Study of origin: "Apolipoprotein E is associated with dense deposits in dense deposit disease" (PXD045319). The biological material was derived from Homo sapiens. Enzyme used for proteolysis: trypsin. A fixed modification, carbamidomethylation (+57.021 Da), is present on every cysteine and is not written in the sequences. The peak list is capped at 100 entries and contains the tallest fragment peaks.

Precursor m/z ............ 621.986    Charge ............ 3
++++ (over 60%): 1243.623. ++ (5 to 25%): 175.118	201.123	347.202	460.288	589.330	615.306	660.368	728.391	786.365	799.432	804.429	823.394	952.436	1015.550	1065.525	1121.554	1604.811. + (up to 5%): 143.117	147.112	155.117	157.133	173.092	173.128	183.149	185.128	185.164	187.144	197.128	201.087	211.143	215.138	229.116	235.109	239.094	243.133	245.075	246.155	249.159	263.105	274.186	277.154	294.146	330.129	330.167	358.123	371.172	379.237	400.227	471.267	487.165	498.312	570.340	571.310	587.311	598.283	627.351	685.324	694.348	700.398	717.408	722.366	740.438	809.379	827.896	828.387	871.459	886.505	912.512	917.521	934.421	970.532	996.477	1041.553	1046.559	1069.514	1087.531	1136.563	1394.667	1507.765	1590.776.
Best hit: KTQEQLALEM[Dioxidation]AELTAR
Confidence: high
Modified residues: dioxidation on M10
Elemental formula: C77H134N22O29S
Protein's organism: Homo sapiens
Precursor neutral mass: 1862.936 Da
Stretches of unproven order: K1-Q5
Fragment matches:
* 823.394 = y7
* 952.436 = y8
* 799.432 = b7
* 660.368 = y6
* 589.330 = y5
* 175.118 = y1
* 460.288 = y4
* 1065.525 = y9
* 615.306 = b5
* 728.391 = b6
* 347.202 = y3
* 934.421 = y8-18
* 912.512 = b8
* 587.311 = a5
* 571.310 = y5-18
* 809.379 = y14-17^2+
* 1041.553 = b9
* 246.155 = y2
* 598.283 = b5-17
* 700.398 = a6
* 1136.563 = y10